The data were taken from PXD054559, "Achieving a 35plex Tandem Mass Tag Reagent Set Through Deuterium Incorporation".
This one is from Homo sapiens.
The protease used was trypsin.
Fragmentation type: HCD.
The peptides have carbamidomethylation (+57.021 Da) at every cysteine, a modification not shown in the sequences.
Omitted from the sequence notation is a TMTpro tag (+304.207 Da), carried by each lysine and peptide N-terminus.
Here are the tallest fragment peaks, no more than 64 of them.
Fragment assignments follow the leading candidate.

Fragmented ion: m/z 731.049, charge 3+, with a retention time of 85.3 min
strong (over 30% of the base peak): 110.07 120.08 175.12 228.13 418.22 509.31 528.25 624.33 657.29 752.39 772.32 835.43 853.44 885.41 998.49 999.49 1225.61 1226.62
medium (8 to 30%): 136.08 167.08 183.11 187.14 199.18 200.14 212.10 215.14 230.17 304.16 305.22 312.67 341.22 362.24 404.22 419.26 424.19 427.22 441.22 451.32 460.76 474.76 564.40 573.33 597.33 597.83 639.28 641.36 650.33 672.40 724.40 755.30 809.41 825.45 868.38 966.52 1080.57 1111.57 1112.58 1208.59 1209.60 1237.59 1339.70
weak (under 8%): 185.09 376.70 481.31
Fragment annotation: y1 (175.12); y2 (304.16); y3 (441.22); y4 (528.25); y5 (657.29); y6 (772.32); y7 (885.41); y8 (998.49); y9 (1111.57); y10 (1225.61); b1 (362.24); b2 (509.31); b3 (624.33); b4 (752.39); b5 (853.44); b6 (966.52); b7 (1080.57); y3-17 (424.19); y5-18 (639.28); y6-17 (755.30); y7-17 (868.38); y10-17 (1208.59); b5-18 (835.43); a2 (481.31); a4 (724.40); internal TI-28 (187.14); internal IN-28 (200.14); internal TI (215.14); internal IN (228.13); internal INL (341.22); imm. H (110.07); imm. F (120.08); cleaved tag (305.22); y8 13C (999.49); y9 13C (1112.58); y10-17 13C (1209.60)
Sequence: GFDQTINLILDESHER
Confidence: near certain, 99%
Competing matches: none found
Chemical formula: C89[13C]7H152N24[15N]2O32; Explained intensity: 74%; Bond coverage: 15 of 15; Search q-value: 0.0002; Protein match: U6 snRNA-associated Sm-like protein LSm8 (LSM8, O95777); Observed mass: 2190.125 Da; Order not fixed by the main ion series: none